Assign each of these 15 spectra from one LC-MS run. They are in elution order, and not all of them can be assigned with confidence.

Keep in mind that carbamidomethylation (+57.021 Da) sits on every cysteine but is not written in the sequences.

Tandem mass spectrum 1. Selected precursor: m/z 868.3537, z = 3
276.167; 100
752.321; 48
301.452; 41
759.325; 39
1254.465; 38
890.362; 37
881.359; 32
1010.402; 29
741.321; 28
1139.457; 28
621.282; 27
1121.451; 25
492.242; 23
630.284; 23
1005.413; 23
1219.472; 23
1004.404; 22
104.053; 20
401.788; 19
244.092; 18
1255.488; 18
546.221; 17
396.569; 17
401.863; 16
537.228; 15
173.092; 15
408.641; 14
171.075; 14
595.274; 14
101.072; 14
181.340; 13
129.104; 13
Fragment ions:
| m/z | ion |
|---|---|
| 276.167 | y2+ |
| 492.242 | y4+ |
| 621.282 | y5+ |
| 752.321 | y6+ |
| 881.359 | y7+ |
| 1010.402 | y8+ |
| 1139.457 | y9+ |
| 1254.465 | y10+ |
| 630.284 | b5+ |
| 759.325 | b6+ |
| 890.362 | b7+ |
| 1004.404 | b8+ |
| 546.221 | b9++ |
| 1121.451 | y9-H2O+ |
| 741.321 | b6-H2O+ |
| 244.092 | internal-QD |
| 101.072 | immonium Q |
| 104.053 | immonium M |
| 1005.413 | b8+ 13C |
Candidates, best first:
  ESRQEEMNSQQDEEEMETDTR at M+2 (98%)
Monoisotopic mass: 2600.0239 Da | Order taken from the database: E1-E5, T18-D19, T20-R21

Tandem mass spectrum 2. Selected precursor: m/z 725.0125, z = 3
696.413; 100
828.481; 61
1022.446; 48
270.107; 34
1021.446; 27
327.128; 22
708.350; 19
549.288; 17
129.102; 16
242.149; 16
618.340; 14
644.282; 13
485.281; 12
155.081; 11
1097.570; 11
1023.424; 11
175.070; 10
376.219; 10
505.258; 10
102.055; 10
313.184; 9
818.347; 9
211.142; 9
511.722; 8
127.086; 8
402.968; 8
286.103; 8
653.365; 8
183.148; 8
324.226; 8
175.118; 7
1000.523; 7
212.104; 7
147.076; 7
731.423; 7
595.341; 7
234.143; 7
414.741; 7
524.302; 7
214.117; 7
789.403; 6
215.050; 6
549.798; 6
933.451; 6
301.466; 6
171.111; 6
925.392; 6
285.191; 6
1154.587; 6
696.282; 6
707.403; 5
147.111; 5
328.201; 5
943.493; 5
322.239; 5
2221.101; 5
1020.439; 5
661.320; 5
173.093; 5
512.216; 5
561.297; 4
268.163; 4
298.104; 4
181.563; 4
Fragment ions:
| m/z | ion |
|---|---|
| 147.111 | y1+ |
| 234.143 | y2+ |
| 376.219 | y4+ |
| 505.258 | y5+ |
| 618.340 | y6+ |
| 731.423 | y7+ |
| 828.481 | y8+ |
| 414.741 | y8++ |
| 943.493 | y9+ |
| 1000.523 | y10+ |
| 1097.570 | y11+ |
| 549.288 | y11++ |
| 1154.587 | y12+ |
| 175.070 | b2+ |
| 818.347 | b8+ |
| 129.102 | y1-H2O+ |
| 286.103 | b3-H2O+ |
| 147.076 | a2+ |
| 270.107 | internal-PGD |
| 324.226 | internal-PLL |
| 327.128 | internal-GPGD |
| 524.302 | internal-PLLEA |
| 595.341 | internal-PLLEAA |
| 102.055 | immonium E |
Candidates, best first:
  SSEAKEGEEAGPGDPLLEAASK at M+1 (99%)
Monoisotopic mass: 2171.0230 Da | Order taken from the database: E3-E8, E9-A10

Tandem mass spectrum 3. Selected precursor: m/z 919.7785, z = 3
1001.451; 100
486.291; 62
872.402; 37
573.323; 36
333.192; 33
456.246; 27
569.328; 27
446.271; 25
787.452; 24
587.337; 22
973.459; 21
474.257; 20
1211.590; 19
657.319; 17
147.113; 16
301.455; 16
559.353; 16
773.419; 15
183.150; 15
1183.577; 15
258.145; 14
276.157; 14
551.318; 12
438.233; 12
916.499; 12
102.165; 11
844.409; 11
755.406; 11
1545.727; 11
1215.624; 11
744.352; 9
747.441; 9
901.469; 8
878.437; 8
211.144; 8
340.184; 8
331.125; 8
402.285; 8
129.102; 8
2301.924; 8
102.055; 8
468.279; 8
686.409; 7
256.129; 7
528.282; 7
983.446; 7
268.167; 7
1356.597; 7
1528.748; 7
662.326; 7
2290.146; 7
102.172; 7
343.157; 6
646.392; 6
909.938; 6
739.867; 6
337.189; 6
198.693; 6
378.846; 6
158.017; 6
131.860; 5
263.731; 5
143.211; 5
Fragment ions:
| m/z | ion |
|---|---|
| 147.113 | y1+ |
| 276.157 | y2+ |
| 486.291 | y4+ |
| 573.323 | y5+ |
| 686.409 | y6+ |
| 787.452 | y7+ |
| 916.499 | y8+ |
| 1215.624 | y11+ |
| 1545.727 | y15+ |
| 878.437 | y17++ |
| 528.282 | b4+ |
| 657.319 | b5+ |
| 744.352 | b6+ |
| 872.402 | b7+ |
| 1001.451 | b8+ |
| 1211.590 | b10+ |
| 129.102 | y1-H2O+ |
| 258.145 | y2-H2O+ |
| 468.279 | y4-H2O+ |
| 256.129 | b4-NH3++ |
| 983.446 | b8-H2O+ |
| 844.409 | a7+ |
| 973.459 | a8+ |
| 183.150 | internal-PL-CO |
| 211.144 | internal-PL |
| 268.167 | internal-PLG |
| 331.125 | internal-GSGE |
| 340.184 | internal-EPL |
| 102.055 | immonium E |
Candidates, best first:
  RLEEESQEPLGSGEGNQETLSPLEK at M+1 (99%)
Monoisotopic mass: 2755.3148 Da | Order taken from the database: R1-E4, P9-L10, G11-E14, G15-Q17, P22-L23

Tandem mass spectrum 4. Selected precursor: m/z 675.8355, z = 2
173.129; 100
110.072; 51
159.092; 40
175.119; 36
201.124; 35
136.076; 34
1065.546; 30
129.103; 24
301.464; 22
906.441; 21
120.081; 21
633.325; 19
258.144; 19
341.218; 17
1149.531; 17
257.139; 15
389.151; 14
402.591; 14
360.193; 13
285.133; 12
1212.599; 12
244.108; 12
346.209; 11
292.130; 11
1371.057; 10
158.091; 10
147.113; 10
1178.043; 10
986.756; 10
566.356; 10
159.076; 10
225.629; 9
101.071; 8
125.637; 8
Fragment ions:
| m/z | ion |
|---|---|
| 147.113 | y1+ |
| 346.209 | y3+ |
| 633.325 | y6+ |
| 906.441 | y8+ |
| 1149.531 | y10+ |
| 201.124 | b2+ |
| 258.144 | b3+ |
| 129.103 | y1-H2O+ |
| 173.129 | a2+ |
| 389.151 | internal-CLD |
| 101.071 | immonium Q |
| 159.092 | immonium W |
Candidates, best first:
  TVGWCLDATAQK at M+1 (90%)
Monoisotopic mass: 1348.6445 Da | Order taken from the database: T1-V2, C5-L6, D7-T9, A10-Q11

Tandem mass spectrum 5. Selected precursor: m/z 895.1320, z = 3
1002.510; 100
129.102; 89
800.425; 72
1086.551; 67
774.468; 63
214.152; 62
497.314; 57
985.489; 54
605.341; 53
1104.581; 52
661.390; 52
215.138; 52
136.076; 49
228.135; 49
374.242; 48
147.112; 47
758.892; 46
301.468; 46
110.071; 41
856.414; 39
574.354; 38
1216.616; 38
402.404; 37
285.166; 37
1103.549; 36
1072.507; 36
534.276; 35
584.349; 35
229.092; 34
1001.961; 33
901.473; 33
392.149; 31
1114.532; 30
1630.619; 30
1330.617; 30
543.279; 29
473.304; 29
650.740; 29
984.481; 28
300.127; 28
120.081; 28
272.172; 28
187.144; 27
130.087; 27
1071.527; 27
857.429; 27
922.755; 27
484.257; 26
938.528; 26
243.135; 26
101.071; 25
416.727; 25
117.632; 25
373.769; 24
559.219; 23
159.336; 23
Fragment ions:
| m/z | ion |
|---|---|
| 147.112 | y1+ |
| 374.242 | y3+ |
| 473.304 | y4+ |
| 574.354 | y5+ |
| 661.390 | y6+ |
| 774.468 | y7+ |
| 285.166 | b2+ |
| 497.314 | b4+ |
| 584.349 | b5+ |
| 800.425 | b7+ |
| 901.473 | b8+ |
| 1002.510 | b9+ |
| 1103.549 | b10+ |
| 758.892 | b14++ |
| 129.102 | y1-H2O+ |
| 130.087 | y1-NH3+ |
| 985.489 | b9-NH3+ |
| 1086.551 | b10-NH3+ |
| 543.279 | b10-H2O++ |
| 187.144 | internal-TL-CO |
| 215.138 | internal-TL |
| 228.135 | internal-QV |
| 229.092 | internal-NN |
| 300.127 | internal-NAN |
| 101.071 | immonium Q |
| 136.076 | immonium Y |
Candidates, best first:
  RQVLSSETTTLN(+0.98)NANNYLSTVNIK at M+2 (25%)
  RQVLSSETTTLNN(+0.98)ANNYLSTVNIK at M+2 (25%)
  RQVLSSETTTLNNAN(+0.98)NYLSTVNIK at M+2 (20%)
  RQVLSSETTTLNNANN(+0.98)YLSTVNIK at M+2 (15%)
  anything else (15%)

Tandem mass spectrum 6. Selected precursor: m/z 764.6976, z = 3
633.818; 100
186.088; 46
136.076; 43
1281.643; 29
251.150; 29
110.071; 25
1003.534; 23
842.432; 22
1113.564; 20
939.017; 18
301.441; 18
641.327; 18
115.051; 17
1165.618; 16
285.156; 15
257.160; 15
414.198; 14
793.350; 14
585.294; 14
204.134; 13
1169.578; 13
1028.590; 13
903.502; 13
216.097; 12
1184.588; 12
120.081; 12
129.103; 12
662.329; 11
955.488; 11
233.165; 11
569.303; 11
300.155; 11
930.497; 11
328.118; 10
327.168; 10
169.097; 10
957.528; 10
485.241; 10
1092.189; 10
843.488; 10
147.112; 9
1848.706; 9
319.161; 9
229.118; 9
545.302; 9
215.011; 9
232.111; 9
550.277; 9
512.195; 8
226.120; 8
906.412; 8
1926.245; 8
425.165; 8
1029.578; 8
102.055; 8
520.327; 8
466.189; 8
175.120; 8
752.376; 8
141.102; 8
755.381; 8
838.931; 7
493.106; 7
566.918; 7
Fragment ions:
| m/z | ion |
|---|---|
| 147.112 | y1+ |
| 204.134 | y2+ |
| 319.161 | y3+ |
| 569.303 | y5+ |
| 285.156 | y5++ |
| 755.381 | y6+ |
| 842.432 | y7+ |
| 955.488 | y8+ |
| 1113.564 | y10+ |
| 1184.588 | y11+ |
| 1281.643 | y12+ |
| 641.327 | y12++ |
| 129.103 | a2+ |
| 327.168 | internal-PAGT |
| 102.055 | immonium E |
| 110.071 | immonium H |
| 136.076 | immonium Y |
Candidates, best first:
  VGTCVSEGGYPAGTLSWHLDGK at M+1 (90%)
Monoisotopic mass: 2290.0688 Da | Order taken from the database: V1-Y10, G13-T14, H18-L19

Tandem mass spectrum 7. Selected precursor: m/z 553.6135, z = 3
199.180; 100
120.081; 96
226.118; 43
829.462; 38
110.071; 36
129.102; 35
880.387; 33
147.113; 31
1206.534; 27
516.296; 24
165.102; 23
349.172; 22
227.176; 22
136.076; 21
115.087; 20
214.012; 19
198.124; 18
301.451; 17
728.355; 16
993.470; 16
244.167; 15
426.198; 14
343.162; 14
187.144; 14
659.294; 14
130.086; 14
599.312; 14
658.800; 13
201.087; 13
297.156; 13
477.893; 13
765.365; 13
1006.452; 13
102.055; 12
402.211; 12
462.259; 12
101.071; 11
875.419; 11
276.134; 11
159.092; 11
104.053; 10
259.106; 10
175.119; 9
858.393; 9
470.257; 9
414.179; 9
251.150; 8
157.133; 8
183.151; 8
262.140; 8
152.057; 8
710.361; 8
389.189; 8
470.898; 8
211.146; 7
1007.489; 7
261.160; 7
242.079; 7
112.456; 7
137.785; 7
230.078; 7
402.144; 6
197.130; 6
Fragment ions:
| m/z | ion |
|---|---|
| 147.113 | y1+ |
| 262.140 | y2+ |
| 349.172 | y3+ |
| 462.259 | y4+ |
| 599.312 | y5+ |
| 728.355 | y6+ |
| 875.419 | y7+ |
| 1006.452 | y8+ |
| 1206.534 | y10+ |
| 477.893 | y12+++ |
| 227.176 | b2+ |
| 129.102 | y1-H2O+ |
| 130.086 | y1-NH3+ |
| 710.361 | y6-H2O+ |
| 858.393 | y7-NH3+ |
| 658.800 | y11-H2O++ |
| 659.294 | y11-NH3++ |
| 199.180 | a2+ |
| 183.151 | internal-LP-CO |
| 198.124 | internal-PQ-CO |
| 201.087 | internal-AE |
| 211.146 | internal-LP |
| 226.118 | internal-PQ |
| 251.150 | internal-HL |
| 297.156 | internal-PQA |
| 414.179 | internal-FEH |
| 426.198 | internal-PQAE |
| 101.071 | immonium Q |
| 102.055 | immonium E |
| 104.053 | immonium M |
| 110.071 | immonium H |
| 120.081 | immonium F |
Candidates, best first:
  LLPQAEMFEHLSDK at M+1 (99%)
Monoisotopic mass: 1656.8181 Da | Order taken from the database: P3-Q4, A5-E6

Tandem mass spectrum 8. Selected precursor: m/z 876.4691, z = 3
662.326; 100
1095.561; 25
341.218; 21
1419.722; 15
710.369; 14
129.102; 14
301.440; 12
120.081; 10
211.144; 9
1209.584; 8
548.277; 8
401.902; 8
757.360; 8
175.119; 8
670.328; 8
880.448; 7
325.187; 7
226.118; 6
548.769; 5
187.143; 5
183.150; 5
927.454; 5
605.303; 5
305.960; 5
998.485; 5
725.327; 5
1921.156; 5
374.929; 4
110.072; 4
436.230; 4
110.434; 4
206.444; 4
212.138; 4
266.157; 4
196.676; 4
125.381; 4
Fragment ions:
| m/z | ion |
|---|---|
| 175.119 | y1+ |
| 670.328 | y6+ |
| 757.360 | y7+ |
| 927.454 | y9+ |
| 998.485 | y10+ |
| 1095.561 | y11+ |
| 548.277 | y11++ |
| 1209.584 | y12+ |
| 605.303 | y12++ |
| 1419.722 | y14+ |
| 710.369 | b8+ |
| 187.143 | a2+ |
| 226.118 | internal-PAG |
| 325.187 | internal-PLN |
| 110.072 | immonium H |
Candidates, best first:
  LTPAGQAASSPLLPLNPAGLSHGDVSR at M+1 (75%)
  LTPAGQ(+0.98)AASSPLLPLNPAGLSHGDVSR (15%)
The extra dalton could be deamidation or an isotope peak.

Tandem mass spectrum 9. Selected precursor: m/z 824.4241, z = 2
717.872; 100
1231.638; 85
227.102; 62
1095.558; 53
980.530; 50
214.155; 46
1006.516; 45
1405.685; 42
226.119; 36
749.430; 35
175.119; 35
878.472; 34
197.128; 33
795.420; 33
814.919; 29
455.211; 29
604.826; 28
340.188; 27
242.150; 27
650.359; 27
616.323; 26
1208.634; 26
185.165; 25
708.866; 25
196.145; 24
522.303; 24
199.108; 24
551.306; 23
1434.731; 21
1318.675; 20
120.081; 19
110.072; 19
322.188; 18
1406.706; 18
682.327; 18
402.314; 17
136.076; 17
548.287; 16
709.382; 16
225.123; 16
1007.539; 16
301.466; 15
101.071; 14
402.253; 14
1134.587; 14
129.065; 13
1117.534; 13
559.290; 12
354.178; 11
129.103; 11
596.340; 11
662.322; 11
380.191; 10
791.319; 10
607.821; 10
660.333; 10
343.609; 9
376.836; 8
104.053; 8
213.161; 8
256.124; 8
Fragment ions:
| m/z | ion |
|---|---|
| 175.119 | y1+ |
| 322.188 | y2+ |
| 522.303 | y4+ |
| 650.359 | y5+ |
| 749.430 | y6+ |
| 878.472 | y7+ |
| 1006.516 | y8+ |
| 1134.587 | y9+ |
| 1231.638 | y10+ |
| 616.323 | y10++ |
| 1318.675 | y11+ |
| 1405.685 | y12+ |
| 242.150 | b2+ |
| 559.290 | y9-NH3++ |
| 225.123 | b2-NH3+ |
| 101.071 | a1+ |
| 214.155 | a2+ |
| 814.919 | p-H2O++ |
| 354.178 | internal-PQQ |
| 120.081 | immonium F |
Candidates, best first:
  QLSSPQQEVQSIFR at M+1 (98%)
Monoisotopic mass: 1645.8424 Da | Order taken from the database: Q1-L2, S11-I12

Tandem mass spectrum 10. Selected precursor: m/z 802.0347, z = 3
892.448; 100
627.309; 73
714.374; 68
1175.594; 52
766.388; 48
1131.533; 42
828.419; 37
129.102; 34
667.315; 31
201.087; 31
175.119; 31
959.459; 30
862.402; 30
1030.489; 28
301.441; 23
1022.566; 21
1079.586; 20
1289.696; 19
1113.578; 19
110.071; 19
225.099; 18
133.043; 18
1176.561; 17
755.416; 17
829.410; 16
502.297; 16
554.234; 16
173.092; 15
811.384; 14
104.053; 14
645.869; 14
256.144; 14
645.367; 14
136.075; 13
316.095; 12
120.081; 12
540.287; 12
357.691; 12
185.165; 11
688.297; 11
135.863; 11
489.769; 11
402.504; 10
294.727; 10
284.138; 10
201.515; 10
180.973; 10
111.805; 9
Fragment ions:
| m/z | ion |
|---|---|
| 175.119 | y1+ |
| 502.297 | y4+ |
| 714.374 | y6+ |
| 357.691 | y6++ |
| 828.419 | y7+ |
| 959.459 | y8+ |
| 1030.489 | y9+ |
| 1131.533 | y10+ |
| 225.099 | b2+ |
| 554.234 | b5+ |
| 667.315 | b6+ |
| 766.388 | b7+ |
| 811.384 | y7-NH3+ |
| 284.138 | a3+ |
| 104.053 | immonium M |
| 110.071 | immonium H |
| 133.043 | immonium C(cam) |
Candidates, best first:
  SHSNQLVMDCVTAMNPDDVLR at M+2 (99%)
Monoisotopic mass: 2401.0825 Da | Order taken from the database: S1-H2, S3-Q5, M8-V11, P16-D17, D18-L20

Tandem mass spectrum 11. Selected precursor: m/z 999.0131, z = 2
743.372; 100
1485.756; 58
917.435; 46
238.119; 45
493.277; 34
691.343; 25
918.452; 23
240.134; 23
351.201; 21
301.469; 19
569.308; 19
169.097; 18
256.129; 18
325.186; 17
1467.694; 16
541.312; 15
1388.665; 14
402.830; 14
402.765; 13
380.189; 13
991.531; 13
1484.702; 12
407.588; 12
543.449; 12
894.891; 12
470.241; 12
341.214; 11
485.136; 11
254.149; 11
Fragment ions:
| m/z | ion |
|---|---|
| 691.343 | y6+ |
| 917.435 | y8+ |
| 1388.665 | y12+ |
| 1485.756 | y13+ |
| 743.372 | y13++ |
| 240.134 | b3+ |
| 380.189 | b5-H2O+ |
| 493.277 | b6-H2O+ |
| 169.097 | internal-AP |
| 238.119 | internal-PAS-H2O |
| 256.129 | internal-PAS |
| 325.186 | internal-QVP |
| 470.241 | internal-PPFQ |
| 569.308 | internal-PPFQV |
Candidates, best first:
  AAPASIPPFQVPEPVTSCK at M+1 (90%)
Monoisotopic mass: 1995.0135 Da | Order taken from the database: A1-P3, A4-I6, P8-V11, P12-E13, P14-K19

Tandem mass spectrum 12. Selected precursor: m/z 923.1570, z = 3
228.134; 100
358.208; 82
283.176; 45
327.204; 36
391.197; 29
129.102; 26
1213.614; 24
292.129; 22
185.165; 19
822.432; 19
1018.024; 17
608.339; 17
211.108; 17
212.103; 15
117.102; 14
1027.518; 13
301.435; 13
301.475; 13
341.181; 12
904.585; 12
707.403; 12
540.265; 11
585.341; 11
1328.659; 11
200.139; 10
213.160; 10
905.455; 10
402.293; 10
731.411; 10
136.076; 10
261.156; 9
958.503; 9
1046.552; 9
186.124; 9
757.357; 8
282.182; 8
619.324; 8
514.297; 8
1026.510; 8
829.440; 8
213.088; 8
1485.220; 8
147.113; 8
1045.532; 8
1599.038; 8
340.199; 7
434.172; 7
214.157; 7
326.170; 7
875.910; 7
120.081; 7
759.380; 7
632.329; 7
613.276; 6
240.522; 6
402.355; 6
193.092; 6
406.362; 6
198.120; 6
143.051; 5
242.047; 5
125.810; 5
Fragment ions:
| m/z | ion |
|---|---|
| 147.113 | y1+ |
| 261.156 | y2+ |
| 358.208 | y3+ |
| 514.297 | y5+ |
| 585.341 | y6+ |
| 958.503 | y9+ |
| 1045.532 | y10+ |
| 1213.614 | y12+ |
| 1328.659 | y13+ |
| 1018.024 | y20++ |
| 228.134 | b2+ |
| 327.204 | b3+ |
| 731.411 | b6+ |
| 129.102 | y1-H2O+ |
| 340.199 | y3-H2O+ |
| 341.181 | y3-NH3+ |
| 1027.518 | y10-H2O+ |
| 211.108 | b2-NH3+ |
| 200.139 | a2+ |
| 185.165 | internal-IV-CO |
| 186.124 | internal-GK |
| 212.103 | internal-PN |
| 213.088 | internal-PD |
| 213.160 | internal-IV |
| 283.176 | internal-PGK |
| 292.129 | internal-YQ |
| 326.170 | internal-PDI |
| 391.197 | internal-QVY |
| 540.265 | internal-PDIVD |
| 608.339 | internal-PGKPDI |
| 136.076 | immonium Y |
Candidates, best first:
  VQVYQIPGKPDIVDPASELMAGVPNK at M+2 (90%)
Monoisotopic mass: 2764.4470 Da | Order taken from the database: V1-Q2, Y4-I6, P7-V13, P15-A16, E18-M20, G22-V23

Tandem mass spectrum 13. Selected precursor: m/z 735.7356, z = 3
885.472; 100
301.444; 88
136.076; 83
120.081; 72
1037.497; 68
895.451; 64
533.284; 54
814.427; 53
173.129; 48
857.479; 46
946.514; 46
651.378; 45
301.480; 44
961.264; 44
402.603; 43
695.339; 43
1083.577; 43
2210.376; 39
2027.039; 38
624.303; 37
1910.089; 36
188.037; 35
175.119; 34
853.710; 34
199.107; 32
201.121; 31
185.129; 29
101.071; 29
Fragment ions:
| m/z | ion |
|---|---|
| 624.303 | y5+ |
| 695.339 | y6+ |
| 895.451 | y8+ |
| 651.378 | b5+ |
| 814.427 | b6+ |
| 885.472 | b7+ |
| 1083.577 | b9+ |
| 533.284 | b9-H2O++ |
| 857.479 | a7+ |
| 185.129 | internal-LA |
| 199.107 | internal-PT |
| 101.071 | immonium Q |
| 120.081 | immonium F |
| 136.076 | immonium Y |
Candidates, best first:
  RHPFLYAPTILSLAAQYDK at M+1 (90%)
Monoisotopic mass: 2203.1790 Da | Order taken from the database: R1-L5, P8-T9, S12-L13, A15-K19

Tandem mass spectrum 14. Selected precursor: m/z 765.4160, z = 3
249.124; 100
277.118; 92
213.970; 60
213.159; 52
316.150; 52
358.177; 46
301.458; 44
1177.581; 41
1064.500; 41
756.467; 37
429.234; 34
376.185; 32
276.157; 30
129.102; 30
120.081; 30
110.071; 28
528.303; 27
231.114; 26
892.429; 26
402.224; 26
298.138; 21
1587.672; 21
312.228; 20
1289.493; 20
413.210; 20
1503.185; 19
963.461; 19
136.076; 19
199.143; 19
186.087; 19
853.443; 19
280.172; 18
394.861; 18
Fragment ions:
| m/z | ion |
|---|---|
| 276.157 | y2+ |
| 413.210 | y3+ |
| 892.429 | y7+ |
| 963.461 | y8+ |
| 1064.500 | y9+ |
| 1177.581 | y10+ |
| 277.118 | b2+ |
| 376.185 | b3+ |
| 358.177 | b3-H2O+ |
| 249.124 | a2+ |
| 199.143 | internal-VV |
| 213.159 | internal-VL |
| 298.138 | internal-VTD-H2O |
| 312.228 | internal-VVL |
| 316.150 | internal-VTD |
| 429.234 | internal-LVTD |
| 110.071 | immonium H |
| 120.081 | immonium F |
Candidates, best first:
  EFVVLVTDVLITAHDNIHKE at M+2 (90%)
Monoisotopic mass: 2291.2161 Da | Order taken from the database: E1-F2, V4-L10, H14-I17, K19-E20

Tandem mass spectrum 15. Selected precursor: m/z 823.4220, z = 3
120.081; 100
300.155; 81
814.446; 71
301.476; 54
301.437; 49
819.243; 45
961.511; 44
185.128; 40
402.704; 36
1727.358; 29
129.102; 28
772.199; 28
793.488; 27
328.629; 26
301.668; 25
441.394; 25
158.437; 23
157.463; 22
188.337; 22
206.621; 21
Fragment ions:
| m/z | ion |
|---|---|
| 814.446 | y8+ |
| 961.511 | y9+ |
| 185.128 | b2+ |
| 300.155 | b3+ |
| 129.102 | y1-H2O+ |
| 120.081 | immonium F |
Candidates, best first:
  ALDLPSSGEGLAFFTFPNVANATK at M+1 (60%)
  anything else (40%)

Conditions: The specimen is from Sus scrofa domesticus. Digested with trypsin. Mass spectrometer Q Exactive HF, fragmentation HCD.